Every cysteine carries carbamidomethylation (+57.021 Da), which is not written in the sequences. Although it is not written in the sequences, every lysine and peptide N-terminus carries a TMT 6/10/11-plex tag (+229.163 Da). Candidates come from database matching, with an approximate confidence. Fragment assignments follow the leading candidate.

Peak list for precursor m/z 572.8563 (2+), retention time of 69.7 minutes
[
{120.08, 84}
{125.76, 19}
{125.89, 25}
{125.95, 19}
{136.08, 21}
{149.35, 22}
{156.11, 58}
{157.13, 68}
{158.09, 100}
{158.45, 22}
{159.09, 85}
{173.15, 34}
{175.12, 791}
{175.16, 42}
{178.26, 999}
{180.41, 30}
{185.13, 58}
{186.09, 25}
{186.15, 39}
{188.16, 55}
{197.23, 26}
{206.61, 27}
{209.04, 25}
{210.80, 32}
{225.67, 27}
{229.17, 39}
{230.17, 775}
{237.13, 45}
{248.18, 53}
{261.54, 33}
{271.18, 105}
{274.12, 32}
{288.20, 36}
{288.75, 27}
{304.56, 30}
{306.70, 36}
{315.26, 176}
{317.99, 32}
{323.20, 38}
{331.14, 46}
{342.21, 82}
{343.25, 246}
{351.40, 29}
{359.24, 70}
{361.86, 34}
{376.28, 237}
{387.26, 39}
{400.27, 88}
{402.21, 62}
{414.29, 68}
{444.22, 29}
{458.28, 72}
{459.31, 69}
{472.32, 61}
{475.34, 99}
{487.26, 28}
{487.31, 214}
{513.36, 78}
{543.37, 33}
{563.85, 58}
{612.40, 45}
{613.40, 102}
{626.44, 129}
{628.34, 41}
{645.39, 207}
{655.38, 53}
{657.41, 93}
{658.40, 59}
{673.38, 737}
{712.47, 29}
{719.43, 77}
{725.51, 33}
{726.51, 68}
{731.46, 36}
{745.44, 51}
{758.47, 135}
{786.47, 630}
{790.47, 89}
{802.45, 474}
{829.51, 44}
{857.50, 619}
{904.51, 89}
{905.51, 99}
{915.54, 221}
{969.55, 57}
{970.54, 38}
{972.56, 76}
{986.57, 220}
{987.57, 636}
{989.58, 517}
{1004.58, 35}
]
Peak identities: {"175.12": "y1 +R", "288.20": "y2 +I", "359.24": "y3 +A", "472.32": "y4 +L", "658.40": "y5 +W", "745.44": "y6 +S", "802.45": "y7 +G", "343.25": "b1 +L", "400.27": "b2 +G", "487.31": "b3 +S", "673.38": "b4 +W", "786.47": "b5 +L", "857.50": "b6 +A", "158.09": "y1-NH3", "271.18": "y2-NH3", "342.21": "y3-NH3", "655.38": "b4-H2O", "315.26": "a1", "459.31": "a3", "645.39": "a4", "758.47": "a5", "829.51": "a6", "563.85": "prec-H2O++", "157.13": "internal-LA-CO", "185.13": "internal-LA", "274.12": "internal-SW", "331.14": "internal-GSW", "444.22": "internal-GSWL", "159.09": "W immonium", "230.17": "tag ion"}
Best match: LGSWLAIR - 0.99
Modifications: only the fixed ones; Mass error: +1.2 ppm; Species: Cricetulus griseus; Observed mass: 1143.698 Da; Order not shown by the fragments: none

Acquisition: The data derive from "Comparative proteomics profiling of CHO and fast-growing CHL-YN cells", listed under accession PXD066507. Sample origin: Cricetulus griseus. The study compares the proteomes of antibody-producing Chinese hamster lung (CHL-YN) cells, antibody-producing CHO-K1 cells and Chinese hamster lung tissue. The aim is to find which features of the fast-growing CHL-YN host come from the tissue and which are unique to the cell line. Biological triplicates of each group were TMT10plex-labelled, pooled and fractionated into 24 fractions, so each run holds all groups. Conditions of this sample: tmt channels: CHO-K1-IgG cells, CHL-YN-IgG cells, lung tissue (triplicates); fraction: 23. The peptides result from digestion with trypsin. Setup: Orbitrap Fusion Lumos, HCD.